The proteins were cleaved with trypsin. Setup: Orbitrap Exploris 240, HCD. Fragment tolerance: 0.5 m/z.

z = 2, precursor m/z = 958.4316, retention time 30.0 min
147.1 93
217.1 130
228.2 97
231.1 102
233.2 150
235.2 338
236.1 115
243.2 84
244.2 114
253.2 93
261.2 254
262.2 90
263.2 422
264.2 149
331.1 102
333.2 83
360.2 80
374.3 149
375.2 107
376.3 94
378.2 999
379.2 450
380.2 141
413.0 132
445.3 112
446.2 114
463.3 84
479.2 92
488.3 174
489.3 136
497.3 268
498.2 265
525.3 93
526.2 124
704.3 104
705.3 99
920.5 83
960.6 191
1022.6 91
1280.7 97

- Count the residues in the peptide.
  It has 16 residues.

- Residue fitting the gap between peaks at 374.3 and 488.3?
  That is a gap of 114.0, so it matches asparagine (N) (residue mass 114.0).

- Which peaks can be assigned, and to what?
  147.1 y1 +K | 261.2 y2 +N | 374.3 y3 +L | 488.3 y4 +N | 704.3 y6 +SE | 920.5 y8 +SE | 263.2 b2 +FD | 378.2 b3 +D | 525.3 b4 +F | 243.2 y2-H2O | 244.2 y2-NH3 | 360.2 b3-H2O | 235.2 a2 | 497.3 a4

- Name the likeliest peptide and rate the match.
  FDDFIEQTSESENLNK, 0.99

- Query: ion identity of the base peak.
  m/z 378.2: b3, the first 3 residues (FDD), charge 1+.

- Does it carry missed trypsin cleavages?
  No site was missed.

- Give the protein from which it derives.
  Bee antiviral protein-1 (bap-1, A0A222LPT2), residues 890 to 905 (shared; other genes: 1).